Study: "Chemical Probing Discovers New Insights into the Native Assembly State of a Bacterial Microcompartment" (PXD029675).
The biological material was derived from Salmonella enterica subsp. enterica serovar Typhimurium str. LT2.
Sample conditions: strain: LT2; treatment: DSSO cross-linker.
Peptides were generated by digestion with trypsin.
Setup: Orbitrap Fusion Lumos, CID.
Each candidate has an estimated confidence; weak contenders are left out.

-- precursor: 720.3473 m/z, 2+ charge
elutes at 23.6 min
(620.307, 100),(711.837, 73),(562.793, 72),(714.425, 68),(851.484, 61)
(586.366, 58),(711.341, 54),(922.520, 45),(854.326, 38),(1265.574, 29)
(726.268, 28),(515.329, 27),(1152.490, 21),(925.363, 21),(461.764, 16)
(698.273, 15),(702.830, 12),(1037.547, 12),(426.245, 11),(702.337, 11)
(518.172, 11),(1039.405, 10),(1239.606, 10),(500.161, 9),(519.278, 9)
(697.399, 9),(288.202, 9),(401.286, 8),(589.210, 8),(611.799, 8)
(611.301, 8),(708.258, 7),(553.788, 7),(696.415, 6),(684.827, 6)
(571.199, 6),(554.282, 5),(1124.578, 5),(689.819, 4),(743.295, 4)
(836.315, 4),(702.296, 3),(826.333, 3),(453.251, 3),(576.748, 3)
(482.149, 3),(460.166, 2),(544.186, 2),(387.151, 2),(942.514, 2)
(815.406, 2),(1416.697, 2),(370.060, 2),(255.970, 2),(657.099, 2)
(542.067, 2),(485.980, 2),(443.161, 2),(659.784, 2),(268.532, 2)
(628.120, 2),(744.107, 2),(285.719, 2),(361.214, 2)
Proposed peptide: AEDSDAHQANIIR
Estimated probability: 0.99
PTMs: none | Explained intensity: 92% | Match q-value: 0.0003
Fragment ions: y2+ (288.202), y3+ (401.286), y4+ (515.329), y5+ (586.366), y6+ (714.425), y7+ (851.484), y7++ (426.245), y8+ (922.520), y8++ (461.764), y9+ (1037.547), y9++ (519.278), y10+ (1124.578), y10++ (562.793), y11+ (1239.606), y11++ (620.307), y12++ (684.827), b5+ (518.172), b6+ (589.210), b7+ (726.268), b8+ (854.326), b9+ (925.363), b10+ (1039.405), b11+ (1152.490), b11++ (576.748), b12+ (1265.574), y6-NH3+ (697.399), y8-NH3++ (453.251), y10-H2O++ (553.788), y10-NH3++ (554.282), y11-H2O++ (611.301), y11-NH3++ (611.799), b5-H2O+ (500.161), b6-H2O+ (571.199), b7-H2O+ (708.258), b8-H2O+ (836.315), a7+ (698.273), a8+ (826.333), precursor-H2O++ (711.341), precursor-NH3++ (711.837)